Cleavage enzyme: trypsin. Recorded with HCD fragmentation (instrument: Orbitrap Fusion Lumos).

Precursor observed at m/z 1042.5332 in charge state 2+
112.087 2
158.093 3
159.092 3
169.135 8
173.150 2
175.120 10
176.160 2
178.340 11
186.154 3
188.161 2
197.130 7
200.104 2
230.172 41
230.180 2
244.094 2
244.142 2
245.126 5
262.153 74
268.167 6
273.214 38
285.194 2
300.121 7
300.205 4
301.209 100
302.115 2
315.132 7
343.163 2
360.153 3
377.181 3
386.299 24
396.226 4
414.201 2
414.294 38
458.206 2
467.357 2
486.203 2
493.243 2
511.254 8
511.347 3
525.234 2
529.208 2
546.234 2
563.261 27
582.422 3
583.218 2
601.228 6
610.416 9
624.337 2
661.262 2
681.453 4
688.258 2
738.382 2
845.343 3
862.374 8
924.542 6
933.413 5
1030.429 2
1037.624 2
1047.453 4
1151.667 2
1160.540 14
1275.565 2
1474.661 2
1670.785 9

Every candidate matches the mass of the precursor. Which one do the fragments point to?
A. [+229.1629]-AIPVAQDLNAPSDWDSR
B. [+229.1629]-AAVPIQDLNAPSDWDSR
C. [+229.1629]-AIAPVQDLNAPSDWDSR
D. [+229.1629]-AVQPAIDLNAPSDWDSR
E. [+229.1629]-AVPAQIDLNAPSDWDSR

A: [+229.1629]-AIPVAQDLNAPSDWDSR. Per candidate, the matched b and y ions number 19 for A, 14 for B, 16 for C, 13 for D and 13 for E.

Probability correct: 99%
Peak annotations:
- 301.21: b1+
- 262.15: y2+
- 230.17: tag ion
- 273.21: a1+
- 414.29: b2+
- 563.26: y4+
- 386.30: a2+
- 1160.54: y10+
- 175.12: y1+
- 610.42: b4+
- 1670.79: y15+
- 169.14: int. PV-CO
- 862.37: y7+
- 511.25: int. PVAQD
- 197.13: int. PV
- 300.12: int. PSD
- 315.13: int. AQD
- 924.54: b7+
- 601.23: int. PSDWD
- 268.17: int. PVA
- 933.41: y8+
- 245.13: y2-NH3+
- 1047.45: y9+
- 681.45: b5+
- 396.23: int. PVAQ
- 158.09: y1-NH3+
- 377.18: y3+
- 845.34: y7-NH3+
- 159.09: immonium W
- 582.42: a4+
- 511.35: b3+
- 360.15: y3-NH3+
- 302.12: int. DW
- 458.21: y8-H2O++
- 112.09: immonium R-NH3
- 1151.67: b9+
- 1474.66: y13+
- 546.23: y4-NH3+
- 1275.57: y11+
- 661.26: y5-NH3+
- 414.20: int. VAQD
- 244.09: int. QD
- 1030.43: y9-NH3+
- 244.14: y2-H2O+
- 624.34: int. PVAQDL
- 486.20: int. PSDW
- 200.10: int. AQ
- 1037.62: b8+
- 343.16: int. DLN
- 688.26: int. PSDWDS